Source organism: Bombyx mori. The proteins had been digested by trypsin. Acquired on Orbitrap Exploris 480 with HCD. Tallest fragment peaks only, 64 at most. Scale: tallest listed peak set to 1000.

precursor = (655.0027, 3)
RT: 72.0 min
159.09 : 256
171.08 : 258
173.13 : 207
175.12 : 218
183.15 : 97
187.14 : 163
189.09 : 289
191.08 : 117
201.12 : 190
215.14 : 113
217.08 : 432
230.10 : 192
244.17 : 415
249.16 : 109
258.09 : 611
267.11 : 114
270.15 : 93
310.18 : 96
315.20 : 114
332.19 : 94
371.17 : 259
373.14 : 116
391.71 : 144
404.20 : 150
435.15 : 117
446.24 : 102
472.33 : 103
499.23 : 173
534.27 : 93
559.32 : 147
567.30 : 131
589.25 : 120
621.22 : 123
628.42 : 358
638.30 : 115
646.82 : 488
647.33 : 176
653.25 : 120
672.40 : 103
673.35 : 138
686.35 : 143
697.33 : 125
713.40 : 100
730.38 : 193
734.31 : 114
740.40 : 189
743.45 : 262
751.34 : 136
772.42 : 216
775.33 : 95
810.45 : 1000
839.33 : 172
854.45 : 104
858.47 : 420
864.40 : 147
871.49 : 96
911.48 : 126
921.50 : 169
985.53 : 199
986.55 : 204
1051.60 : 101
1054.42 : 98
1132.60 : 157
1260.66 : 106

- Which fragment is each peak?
  189.09 [a2] | 217.08 [b2] | 244.17 [y2] | 315.20 [y3] | 373.14 [b4-H2O] | 673.35 [y6] | 686.35 [y12-NH3 2+] | 730.38 [y13 2+] | 772.42 [y7] | 871.49 [y8] | 985.53 [y9] | 1132.60 [y10] | 1260.66 [y11]

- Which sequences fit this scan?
  TDSSLAQQFNVVDKDAPK 90%

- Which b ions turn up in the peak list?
  b2.

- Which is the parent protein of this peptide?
  FERM domain-containing protein (A0A8R2R863), residues 1120 to 1137; it is shared, with other genes numbering 8.

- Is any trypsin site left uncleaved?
  Missed sites: 1, after K14.